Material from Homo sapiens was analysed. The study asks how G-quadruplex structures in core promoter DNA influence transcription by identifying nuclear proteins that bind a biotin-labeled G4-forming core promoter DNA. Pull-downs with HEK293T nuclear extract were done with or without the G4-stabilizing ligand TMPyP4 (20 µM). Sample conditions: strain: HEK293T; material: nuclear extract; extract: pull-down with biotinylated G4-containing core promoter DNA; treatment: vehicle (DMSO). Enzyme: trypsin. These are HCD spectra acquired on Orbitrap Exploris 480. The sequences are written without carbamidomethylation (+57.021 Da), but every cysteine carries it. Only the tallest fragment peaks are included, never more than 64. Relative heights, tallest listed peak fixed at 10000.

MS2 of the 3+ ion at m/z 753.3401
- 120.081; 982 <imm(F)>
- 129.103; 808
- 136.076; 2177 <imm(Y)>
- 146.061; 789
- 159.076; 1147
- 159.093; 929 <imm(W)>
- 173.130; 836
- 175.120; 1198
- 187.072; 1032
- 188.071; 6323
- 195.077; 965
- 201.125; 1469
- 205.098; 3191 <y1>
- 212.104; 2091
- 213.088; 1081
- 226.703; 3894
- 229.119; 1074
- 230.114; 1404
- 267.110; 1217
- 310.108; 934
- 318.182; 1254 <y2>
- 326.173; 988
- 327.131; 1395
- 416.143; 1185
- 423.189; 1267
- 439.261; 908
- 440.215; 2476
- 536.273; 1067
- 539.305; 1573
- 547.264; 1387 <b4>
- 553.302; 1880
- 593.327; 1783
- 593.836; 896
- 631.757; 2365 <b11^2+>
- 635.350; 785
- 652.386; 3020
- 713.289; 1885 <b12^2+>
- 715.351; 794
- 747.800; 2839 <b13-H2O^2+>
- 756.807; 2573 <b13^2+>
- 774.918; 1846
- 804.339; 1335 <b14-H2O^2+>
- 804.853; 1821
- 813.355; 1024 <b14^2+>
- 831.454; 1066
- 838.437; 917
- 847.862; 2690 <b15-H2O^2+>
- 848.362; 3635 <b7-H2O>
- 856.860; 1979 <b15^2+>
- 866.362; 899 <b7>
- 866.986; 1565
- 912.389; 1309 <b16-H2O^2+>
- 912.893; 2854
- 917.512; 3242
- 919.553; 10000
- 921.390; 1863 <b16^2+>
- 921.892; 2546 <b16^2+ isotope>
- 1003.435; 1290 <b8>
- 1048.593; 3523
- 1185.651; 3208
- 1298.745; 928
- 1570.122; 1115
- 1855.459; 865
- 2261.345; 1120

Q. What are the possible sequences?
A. RFQDMMGHGSDYSLSEVLW
Confidence: 99%

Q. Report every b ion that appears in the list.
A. b4, b7, b8, b11, b12, b13, b14, b15 and b16.

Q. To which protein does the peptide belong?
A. X-ray repair cross-complementing protein 6 (XRCC6, P12956), residues 130 to 148.

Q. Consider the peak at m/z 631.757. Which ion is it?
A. The peak at m/z 631.757 is assigned to b11^2+, which represents the first 11 residues (RFQDMMGHGSD), charge 2+.